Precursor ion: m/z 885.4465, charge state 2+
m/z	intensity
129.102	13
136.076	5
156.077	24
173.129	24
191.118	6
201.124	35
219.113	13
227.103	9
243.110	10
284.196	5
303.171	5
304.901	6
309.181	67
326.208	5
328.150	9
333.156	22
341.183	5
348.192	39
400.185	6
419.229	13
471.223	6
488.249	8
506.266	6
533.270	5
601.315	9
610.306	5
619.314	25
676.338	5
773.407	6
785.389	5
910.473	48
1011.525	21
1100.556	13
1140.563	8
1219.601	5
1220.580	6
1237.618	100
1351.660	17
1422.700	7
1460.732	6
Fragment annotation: 156.077 is y1, 243.110 is y2, 910.473 is y8, 1011.525 is y9, 506.266 is y9^2+, 1140.563 is y10, 1237.618 is y11, 619.314 is y11^2+, 1351.660 is y12, 676.338 is y12^2+, 1422.700 is y13, 785.389 is y14^2+, 201.124 is b2, 348.192 is b3, 419.229 is b4, 533.270 is b5, 1219.601 is y11-H2O, 1220.580 is y11-NH3, 610.306 is y11-H2O^2+, 173.129 is a2, 191.118 is FA-CO internal, 219.113 is FA internal, 227.103 is PE internal, 328.150 is PET internal, 333.156 is FAN internal
Candidate sequences: {"SIFANPETPAERITSH": "very strong, 99%"}
Modifications: none; Molecular formula: C77H120N22O26; Calculated mass: 1768.8744 Da; Backbone bonds with an ion: 9 of 15; Source protein: Myofilin (HERILL_LOCUS15006, A0A7R8V4S6); Protein positions: 61-76; Observed mass: 1768.878 Da

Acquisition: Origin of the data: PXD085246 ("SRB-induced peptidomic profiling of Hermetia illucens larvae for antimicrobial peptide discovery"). The specimen is from Hermetia illucens. Conditions of this sample: material: whole larvae; time: fifth-instar larvae, 24 h after challenge; treatment: untreated control; extract: 8 M urea lysate, ultrafiltration filtrate (peptides). Protease: none. Measured on Q Exactive HF-X (HCD).